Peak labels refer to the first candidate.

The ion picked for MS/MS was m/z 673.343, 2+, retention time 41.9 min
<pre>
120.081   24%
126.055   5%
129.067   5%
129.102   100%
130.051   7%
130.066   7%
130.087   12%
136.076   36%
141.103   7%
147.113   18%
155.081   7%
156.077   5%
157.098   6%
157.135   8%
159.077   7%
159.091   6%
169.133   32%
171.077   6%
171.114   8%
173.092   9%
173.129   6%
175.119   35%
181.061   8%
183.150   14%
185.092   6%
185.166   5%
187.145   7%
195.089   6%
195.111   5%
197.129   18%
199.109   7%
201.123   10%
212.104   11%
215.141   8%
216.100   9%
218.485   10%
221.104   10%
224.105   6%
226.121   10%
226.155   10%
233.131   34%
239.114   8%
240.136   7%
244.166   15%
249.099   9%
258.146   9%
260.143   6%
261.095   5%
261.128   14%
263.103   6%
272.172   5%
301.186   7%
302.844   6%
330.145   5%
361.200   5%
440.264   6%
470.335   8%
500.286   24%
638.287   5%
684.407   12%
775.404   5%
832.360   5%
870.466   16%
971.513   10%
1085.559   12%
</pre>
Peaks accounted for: 175.119 y1; 197.129 b2-CH4SO; 233.131 a2; 261.128 b2; 500.286 y4; 684.407 y6; 870.466 y8; 971.513 y9; 1085.559 y10
Sequence: M(+15.99)LNTGEALPVER
Conf.: 0.50
Close rivals: M(+15.99)LNTGEAIPVER (confidence 0.50)

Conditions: Trypsin shaving of the conidial surface of four Aspergillus species (A. fumigatus, A. fischeri, A. oerlinghausenensis, A. lentulus) in resting and swollen (4 h germinated) conidia. The aim is to find surface proteins unique to A. fumigatus. Three biological replicates per species. The sample: material: conidial surface peptides (trypsin shaving); medium: potato dextrose agar. The protease here was trypsin. Spectrometer: Q Exactive HF.